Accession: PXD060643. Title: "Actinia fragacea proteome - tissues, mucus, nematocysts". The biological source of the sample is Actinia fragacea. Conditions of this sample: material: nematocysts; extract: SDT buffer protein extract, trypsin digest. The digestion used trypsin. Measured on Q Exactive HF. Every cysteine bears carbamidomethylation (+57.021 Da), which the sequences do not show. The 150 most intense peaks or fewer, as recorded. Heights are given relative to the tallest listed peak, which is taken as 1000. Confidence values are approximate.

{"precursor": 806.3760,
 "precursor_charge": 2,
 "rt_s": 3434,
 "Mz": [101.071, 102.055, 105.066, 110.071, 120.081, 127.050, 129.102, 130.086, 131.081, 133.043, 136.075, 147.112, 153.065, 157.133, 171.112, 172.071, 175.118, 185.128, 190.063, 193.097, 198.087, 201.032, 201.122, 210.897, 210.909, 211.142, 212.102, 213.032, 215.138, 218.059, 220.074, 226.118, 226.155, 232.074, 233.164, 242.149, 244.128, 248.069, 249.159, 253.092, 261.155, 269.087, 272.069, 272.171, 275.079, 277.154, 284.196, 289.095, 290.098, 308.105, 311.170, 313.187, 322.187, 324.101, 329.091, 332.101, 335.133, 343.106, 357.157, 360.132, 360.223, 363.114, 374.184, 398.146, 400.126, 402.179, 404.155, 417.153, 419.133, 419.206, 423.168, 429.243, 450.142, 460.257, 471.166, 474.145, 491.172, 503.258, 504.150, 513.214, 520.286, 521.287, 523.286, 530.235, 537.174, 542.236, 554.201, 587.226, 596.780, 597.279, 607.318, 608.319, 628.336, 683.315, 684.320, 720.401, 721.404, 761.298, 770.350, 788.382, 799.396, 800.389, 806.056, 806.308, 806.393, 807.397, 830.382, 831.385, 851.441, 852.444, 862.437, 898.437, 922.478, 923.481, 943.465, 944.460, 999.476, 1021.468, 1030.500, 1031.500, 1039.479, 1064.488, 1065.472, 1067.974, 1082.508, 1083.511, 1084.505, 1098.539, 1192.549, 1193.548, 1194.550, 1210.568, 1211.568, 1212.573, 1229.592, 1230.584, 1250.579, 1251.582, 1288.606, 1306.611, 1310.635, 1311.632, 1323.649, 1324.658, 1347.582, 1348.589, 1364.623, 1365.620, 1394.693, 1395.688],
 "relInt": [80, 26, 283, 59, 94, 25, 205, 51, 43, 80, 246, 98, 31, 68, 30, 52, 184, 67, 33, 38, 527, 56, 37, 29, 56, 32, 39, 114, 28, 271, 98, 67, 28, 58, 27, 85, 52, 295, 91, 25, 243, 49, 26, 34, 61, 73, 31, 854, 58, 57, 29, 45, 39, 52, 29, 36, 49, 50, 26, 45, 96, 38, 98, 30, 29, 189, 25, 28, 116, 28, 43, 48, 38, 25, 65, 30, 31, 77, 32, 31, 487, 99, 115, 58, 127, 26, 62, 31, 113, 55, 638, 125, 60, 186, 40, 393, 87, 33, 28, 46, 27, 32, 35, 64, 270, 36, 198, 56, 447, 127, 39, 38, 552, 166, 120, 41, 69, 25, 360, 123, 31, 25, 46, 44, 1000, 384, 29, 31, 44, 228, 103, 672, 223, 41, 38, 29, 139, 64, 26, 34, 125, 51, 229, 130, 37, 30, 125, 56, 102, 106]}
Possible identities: {"GCALQCAMLSPTFR": "almost certain, 99%"}
Formula: C67H110N20O20S3; Error: +0.4 ppm; Cleavages seen: 11 of 13; Neutral mass: 1610.737 Da; Residues the ladder does not order: G1-C2, P11-T12
Ions assigned:
- 101.07: imm. Q
- 120.08: imm. F
- 133.04: imm. C(cam)
- 157.13: internal AL-CO
- 175.12: y1
- 185.13: internal AL
- 190.06: a2
- 201.12: internal LS
- 218.06: b2
- 232.07: internal CA
- 242.15: internal LQ
- 289.10: b3
- 290.10: b3 isotope
- 313.19: internal ALQ
- 322.19: y2
- 360.13: internal QCA
- 363.11: internal CAM
- 374.18: a4
- 402.18: b4
- 491.17: internal QCAM
- 503.26: y4-NH3
- 513.21: b5-NH3
- 520.29: y4
- 521.29: y4 isotope
- 530.24: b5
- 596.78: y10-H2O++
- 597.28: y10-H2O++ isotope
- 607.32: y5
- 608.32: y5 isotope
- 720.40: y6
- 721.40: y6 isotope
- 761.30: b7
- 851.44: y7
- 852.44: y7 isotope
- 922.48: y8
- 923.48: y8 isotope
- 1064.49: y9-H2O
- 1082.51: y9
- 1083.51: y9 isotope
- 1192.55: y10-H2O
- 1193.55: y10-NH3
- 1194.55: y10-NH3 isotope
- 1210.57: y10
- 1211.57: y10 isotope
- 1212.57: y10 2nd isotope
- 1323.65: y11
- 1324.66: y11 isotope
- 1394.69: y12
- 1395.69: y12 isotope